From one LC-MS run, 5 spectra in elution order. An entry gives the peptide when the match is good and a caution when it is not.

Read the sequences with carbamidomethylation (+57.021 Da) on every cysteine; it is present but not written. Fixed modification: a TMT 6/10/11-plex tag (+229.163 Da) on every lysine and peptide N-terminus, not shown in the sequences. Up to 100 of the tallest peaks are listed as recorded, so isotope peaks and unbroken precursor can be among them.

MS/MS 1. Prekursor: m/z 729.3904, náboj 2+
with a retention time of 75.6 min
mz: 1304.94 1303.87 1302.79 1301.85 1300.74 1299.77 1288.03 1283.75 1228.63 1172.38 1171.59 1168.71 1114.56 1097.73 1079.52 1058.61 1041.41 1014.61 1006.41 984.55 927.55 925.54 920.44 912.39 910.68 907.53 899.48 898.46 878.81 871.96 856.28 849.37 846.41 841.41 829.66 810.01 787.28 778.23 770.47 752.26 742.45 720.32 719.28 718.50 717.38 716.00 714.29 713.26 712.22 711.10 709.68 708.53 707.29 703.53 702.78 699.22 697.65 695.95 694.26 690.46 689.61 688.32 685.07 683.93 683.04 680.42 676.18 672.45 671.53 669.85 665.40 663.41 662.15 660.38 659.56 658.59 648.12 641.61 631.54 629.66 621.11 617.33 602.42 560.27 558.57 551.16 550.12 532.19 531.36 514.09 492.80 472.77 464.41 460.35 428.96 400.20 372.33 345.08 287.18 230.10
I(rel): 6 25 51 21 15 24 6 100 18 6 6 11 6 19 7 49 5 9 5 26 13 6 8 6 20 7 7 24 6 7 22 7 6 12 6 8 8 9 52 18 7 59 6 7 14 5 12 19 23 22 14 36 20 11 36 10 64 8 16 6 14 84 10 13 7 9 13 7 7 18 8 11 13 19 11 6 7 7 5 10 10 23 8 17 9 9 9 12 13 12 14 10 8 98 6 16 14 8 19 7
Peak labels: y5 = 531.36 | y6 = 602.42 | y8 = 770.47 | y9 = 841.41 | y10 = 898.46 | y11 = 1058.61 | y12 = 1171.59 | b1 = 287.18 | b2 = 400.20 | b3 = 560.27 | b4 = 617.33 | b5 = 688.32 | b7 = 856.28 | b8 = 927.55 | b9 = 984.55 | b10 = 1097.73 | b11 = 1168.71 | b12 = 1283.75 | y11-NH3 = 1041.41 | b10-H2O = 1079.52 | a2 = 372.33 | a5 = 660.38 | precursor-H2O^2 = 720.32
Rank 1: GICGAPAAGLADR
Posterior probability: 0.99
Chemical formula: C58[13C]4H105N18[15N]O19S | Cleavages seen: 11 of 12 | Peptide ends: one end was not made by the enzyme

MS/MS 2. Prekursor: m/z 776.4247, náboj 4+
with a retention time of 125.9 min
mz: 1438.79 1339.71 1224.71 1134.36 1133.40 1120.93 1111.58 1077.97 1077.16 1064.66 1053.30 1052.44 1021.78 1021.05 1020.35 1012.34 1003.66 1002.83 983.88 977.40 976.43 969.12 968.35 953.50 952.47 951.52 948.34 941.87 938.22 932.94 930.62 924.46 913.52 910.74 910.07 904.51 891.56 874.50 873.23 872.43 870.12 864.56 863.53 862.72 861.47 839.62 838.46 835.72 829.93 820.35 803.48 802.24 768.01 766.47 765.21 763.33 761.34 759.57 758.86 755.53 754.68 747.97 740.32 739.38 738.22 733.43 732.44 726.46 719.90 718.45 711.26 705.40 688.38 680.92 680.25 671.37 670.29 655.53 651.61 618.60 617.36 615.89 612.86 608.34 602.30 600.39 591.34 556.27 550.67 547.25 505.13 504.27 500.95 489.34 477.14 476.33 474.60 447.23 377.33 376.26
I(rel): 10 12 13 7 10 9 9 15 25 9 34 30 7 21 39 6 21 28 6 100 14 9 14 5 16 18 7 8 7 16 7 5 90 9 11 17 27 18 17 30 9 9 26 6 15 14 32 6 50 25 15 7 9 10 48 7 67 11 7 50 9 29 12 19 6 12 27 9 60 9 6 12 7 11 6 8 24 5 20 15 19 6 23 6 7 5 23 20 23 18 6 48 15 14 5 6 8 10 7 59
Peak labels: y1 = 376.26 | y2 = 489.34 | y3 = 617.36 | y4 = 732.44 | y5 = 863.53 | y6^2 = 500.95 | y14^2 = 976.43 | y14^3 = 651.61 | y15^2 = 1020.35 | y17^2 = 1133.40 | b3 = 608.34 | b4 = 739.38 | b5 = 838.46 | b6 = 951.52 | b7 = 1064.66 | b11^2 = 738.22 | b14^2 = 938.22 | b15^2 = 1002.83 | b16^2 = 1052.44 | b17^2 = 1120.93 | b21^3 = 910.07 | y3-NH3 = 600.39 | b3-NH3 = 591.34 | b5-H2O = 820.35 | y1 M+1 = 377.33 | y4 M+1 = 733.43 | b4 M+1 = 740.32 | b5 M+1 = 839.62 | y5 M+1 = 864.56
Rank 1: TYNMVIISPILERDEVHMN(+0.98)QIK
Posterior probability: 0.70
Competing matches: TYNMVIISPILERDEVHMNQ(+0.98)IK (0.30)
Localization is not certain.

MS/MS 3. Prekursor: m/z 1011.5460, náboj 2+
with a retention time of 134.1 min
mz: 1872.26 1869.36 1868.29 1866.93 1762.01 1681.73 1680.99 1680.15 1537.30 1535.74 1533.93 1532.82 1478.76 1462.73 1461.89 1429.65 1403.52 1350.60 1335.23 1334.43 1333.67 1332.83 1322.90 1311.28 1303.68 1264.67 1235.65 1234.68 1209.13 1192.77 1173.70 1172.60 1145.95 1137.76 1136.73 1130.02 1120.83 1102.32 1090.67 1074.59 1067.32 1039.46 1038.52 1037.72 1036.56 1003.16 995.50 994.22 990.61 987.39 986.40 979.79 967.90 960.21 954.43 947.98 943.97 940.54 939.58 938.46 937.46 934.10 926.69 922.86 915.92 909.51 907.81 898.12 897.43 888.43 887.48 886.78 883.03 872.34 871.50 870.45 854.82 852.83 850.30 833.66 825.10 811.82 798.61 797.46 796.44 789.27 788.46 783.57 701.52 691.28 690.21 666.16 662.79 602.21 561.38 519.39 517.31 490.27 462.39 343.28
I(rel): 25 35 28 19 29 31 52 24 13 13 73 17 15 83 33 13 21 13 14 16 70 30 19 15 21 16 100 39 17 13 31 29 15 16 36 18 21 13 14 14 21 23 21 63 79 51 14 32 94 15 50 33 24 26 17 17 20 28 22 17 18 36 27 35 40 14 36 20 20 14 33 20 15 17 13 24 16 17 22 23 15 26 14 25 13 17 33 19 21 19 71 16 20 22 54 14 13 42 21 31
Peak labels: y5 = 602.21 | y6 = 701.52 | y7 = 788.46 | y8 = 887.48 | y9 = 986.40 | y11 = 1172.60 | y12 = 1332.83 | y13 = 1461.89 | y14 = 1532.82 | b1 = 343.28 | b2 = 490.27 | b3 = 561.38 | b4 = 690.21 | b5 = 850.30 | b7 = 1036.56 | b9 = 1234.68 | y8-NH3 = 870.45 | b10-H2O = 1303.68 | a2 = 462.39 | b4 M+1 = 691.28 | y7 M+1 = 789.27 | y8-NH3 M+1 = 871.50 | y8 M+1 = 888.43 | y9 M+1 = 987.39 | b7 M+1 = 1037.72
Rank 1: LFAECGEVVSVNIISR
Posterior probability: 0.99
Chemical formula: C86[13C]4H149N22[15N]O27S | Cleavages seen: 10 of 15 | Peptide ends: one end was not made by the enzyme

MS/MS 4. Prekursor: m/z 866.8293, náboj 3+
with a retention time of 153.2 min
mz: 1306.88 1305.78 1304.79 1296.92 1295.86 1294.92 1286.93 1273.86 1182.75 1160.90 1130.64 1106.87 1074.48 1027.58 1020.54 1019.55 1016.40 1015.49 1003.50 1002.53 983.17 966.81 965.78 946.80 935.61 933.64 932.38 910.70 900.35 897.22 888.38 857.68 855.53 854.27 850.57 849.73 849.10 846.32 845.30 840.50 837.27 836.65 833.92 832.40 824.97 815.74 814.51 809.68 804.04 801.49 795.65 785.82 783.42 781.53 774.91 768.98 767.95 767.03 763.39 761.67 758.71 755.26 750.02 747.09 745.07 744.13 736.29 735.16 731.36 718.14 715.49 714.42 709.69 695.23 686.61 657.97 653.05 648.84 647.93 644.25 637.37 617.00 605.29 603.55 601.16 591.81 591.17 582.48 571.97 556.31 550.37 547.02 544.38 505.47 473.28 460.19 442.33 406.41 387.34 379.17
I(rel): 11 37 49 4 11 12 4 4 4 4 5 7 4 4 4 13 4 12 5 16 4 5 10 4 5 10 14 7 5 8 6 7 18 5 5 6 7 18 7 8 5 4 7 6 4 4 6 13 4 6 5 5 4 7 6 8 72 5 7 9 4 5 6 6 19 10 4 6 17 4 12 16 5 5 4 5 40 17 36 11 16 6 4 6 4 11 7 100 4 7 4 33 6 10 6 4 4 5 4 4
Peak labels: y4 = 550.37 | y8 = 932.38 | y9 = 1019.55 | y12 = 1304.79 | y12^2 = 653.05 | y14^2 = 745.07 | b5 = 714.42 | b7 = 910.70 | b8^2 = 505.47 | b11 = 1294.92 | b11^2 = 647.93 | y6-NH3 = 731.36 | y9-NH3 = 1002.53 | y9-NH3 M+1 = 1003.50 | y9 M+1 = 1020.54 | b11 M+1 = 1295.86 | y12 M+1 = 1305.78
Rank 1: SVANLPVVTALPTSSPSVVIFDR
Posterior probability: 0.99
Chemical formula: C115[13C]4H197N28[15N]O35 | Cleavages seen: 8 of 22 | Peptide ends: one end was not made by the enzyme

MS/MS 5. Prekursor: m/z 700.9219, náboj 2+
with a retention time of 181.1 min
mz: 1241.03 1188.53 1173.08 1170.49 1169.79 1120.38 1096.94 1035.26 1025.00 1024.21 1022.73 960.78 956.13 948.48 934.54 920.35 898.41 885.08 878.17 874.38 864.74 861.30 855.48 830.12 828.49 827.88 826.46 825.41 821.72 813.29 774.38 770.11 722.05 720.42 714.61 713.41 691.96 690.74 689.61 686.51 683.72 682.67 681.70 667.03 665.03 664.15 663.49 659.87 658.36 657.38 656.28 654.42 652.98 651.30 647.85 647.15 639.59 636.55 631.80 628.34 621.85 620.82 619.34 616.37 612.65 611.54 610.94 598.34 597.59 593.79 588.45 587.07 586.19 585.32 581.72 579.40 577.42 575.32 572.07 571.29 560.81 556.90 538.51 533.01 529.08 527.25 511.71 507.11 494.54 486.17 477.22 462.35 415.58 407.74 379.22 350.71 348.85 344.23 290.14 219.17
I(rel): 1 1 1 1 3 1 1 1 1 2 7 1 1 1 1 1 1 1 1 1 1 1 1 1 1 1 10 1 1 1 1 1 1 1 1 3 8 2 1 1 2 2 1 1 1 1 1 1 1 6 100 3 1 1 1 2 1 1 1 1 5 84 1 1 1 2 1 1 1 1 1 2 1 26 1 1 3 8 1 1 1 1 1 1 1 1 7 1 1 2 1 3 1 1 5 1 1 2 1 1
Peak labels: y4 = 379.22 | y6 = 575.32 | b5 = 713.41 | b6 = 826.46 | b8 = 1022.73 | b9 = 1169.79 | precursor-H2O^2 = 691.96
Rank 1: ALLADLPVFAAA
Posterior probability: 0.90
Chemical formula: C64[13C]4H110N13[15N]O17 | Cleavages seen: 4 of 11 | Peptide ends: one end was not made by the enzyme

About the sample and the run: Sample species: Paratrimastix pyriformis. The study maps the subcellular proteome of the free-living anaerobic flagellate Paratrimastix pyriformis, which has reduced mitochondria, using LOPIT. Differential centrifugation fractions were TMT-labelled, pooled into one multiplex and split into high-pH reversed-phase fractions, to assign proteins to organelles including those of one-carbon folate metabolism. For digestion, trypsin was used. Instrument = Orbitrap Fusion; fragmentation = CID. Low-resolution MS/MS; allow 0.5 m/z on fragment masses.